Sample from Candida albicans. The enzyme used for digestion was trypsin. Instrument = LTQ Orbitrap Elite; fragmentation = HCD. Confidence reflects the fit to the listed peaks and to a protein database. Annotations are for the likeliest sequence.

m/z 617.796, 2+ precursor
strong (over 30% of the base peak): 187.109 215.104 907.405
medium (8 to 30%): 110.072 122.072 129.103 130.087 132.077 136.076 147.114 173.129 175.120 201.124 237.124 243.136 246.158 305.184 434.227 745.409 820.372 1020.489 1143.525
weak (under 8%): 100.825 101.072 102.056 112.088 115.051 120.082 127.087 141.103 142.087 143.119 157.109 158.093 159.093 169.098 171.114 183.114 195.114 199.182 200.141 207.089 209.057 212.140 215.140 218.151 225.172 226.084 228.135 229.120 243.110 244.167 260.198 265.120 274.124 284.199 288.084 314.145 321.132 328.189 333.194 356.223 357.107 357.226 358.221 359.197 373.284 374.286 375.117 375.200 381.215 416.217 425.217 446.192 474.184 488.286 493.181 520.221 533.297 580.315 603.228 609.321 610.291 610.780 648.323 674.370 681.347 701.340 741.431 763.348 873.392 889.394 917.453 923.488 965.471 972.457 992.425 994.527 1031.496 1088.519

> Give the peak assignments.
147.114 → y1 +K
218.151 → y2 +A
305.184 → y3 +S
434.227 → y4 +E
533.297 → y5 +V
648.323 → y6 +D
763.348 → y7 +D
820.372 → y8 +G
907.405 → y9 +S
1020.489 → y10 +I
215.104 → b2 +DV
328.189 → b3 +I
129.103 → y1-H2O
130.087 → y1-NH3
200.141 → y2-H2O
201.124 → y2-NH3
416.217 → y4-H2O
889.394 → y9-H2O
187.109 → a2
229.120 → internal VE
288.084 → internal GDD
375.117 → internal SGDD
102.056 → imm(E)

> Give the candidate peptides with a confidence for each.
DVISGDDVESAK
Estimated probability: 0.99
Not ruled out: none

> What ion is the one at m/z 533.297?
At m/z 533.297: y5, corresponding to the last 5 residues (VESAK), charge 1+.

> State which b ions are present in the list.
b2 and b3.

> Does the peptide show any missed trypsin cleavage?
There are none.